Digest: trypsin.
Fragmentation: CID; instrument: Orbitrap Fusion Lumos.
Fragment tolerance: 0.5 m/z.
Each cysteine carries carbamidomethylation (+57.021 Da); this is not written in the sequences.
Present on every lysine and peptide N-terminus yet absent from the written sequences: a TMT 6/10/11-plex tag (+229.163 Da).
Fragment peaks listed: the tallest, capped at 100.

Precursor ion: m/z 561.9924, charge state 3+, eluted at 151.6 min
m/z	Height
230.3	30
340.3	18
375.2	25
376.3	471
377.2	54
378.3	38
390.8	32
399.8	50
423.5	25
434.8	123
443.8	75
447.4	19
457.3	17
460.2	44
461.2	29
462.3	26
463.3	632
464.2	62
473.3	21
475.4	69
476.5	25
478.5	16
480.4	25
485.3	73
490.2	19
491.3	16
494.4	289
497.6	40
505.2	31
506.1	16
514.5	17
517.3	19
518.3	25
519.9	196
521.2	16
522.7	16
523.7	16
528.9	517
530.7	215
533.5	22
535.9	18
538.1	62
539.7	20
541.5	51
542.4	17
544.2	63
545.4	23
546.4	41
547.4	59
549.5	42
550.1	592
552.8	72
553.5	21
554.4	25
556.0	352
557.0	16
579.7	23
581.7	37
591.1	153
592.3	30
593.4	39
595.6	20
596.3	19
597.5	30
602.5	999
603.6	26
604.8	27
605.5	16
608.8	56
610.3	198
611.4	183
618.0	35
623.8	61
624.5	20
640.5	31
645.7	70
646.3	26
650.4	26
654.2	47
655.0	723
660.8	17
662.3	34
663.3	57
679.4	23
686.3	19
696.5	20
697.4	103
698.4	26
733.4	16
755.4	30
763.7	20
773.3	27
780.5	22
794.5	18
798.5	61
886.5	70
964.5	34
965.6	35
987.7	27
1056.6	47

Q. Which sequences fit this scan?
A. {"NITQSLTSFSK": 0.99}

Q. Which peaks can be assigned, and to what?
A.
376.3	y1
463.3	y2
610.3	y3
697.4	y4
798.5	y5
399.8	y5^2
773.3	b5
886.5	b6
494.4	b7^2
655.0	b10^2
679.4	y4-H2O
755.4	b5-H2O
434.8	b6-H2O^2
1056.6	b8-H2O
528.9	b8-H2O^2
602.5	b9-H2O^2
556.0	precursor-H2O^3
377.2	y1 M+1
464.2	y2 M+1
698.4	y4 M+1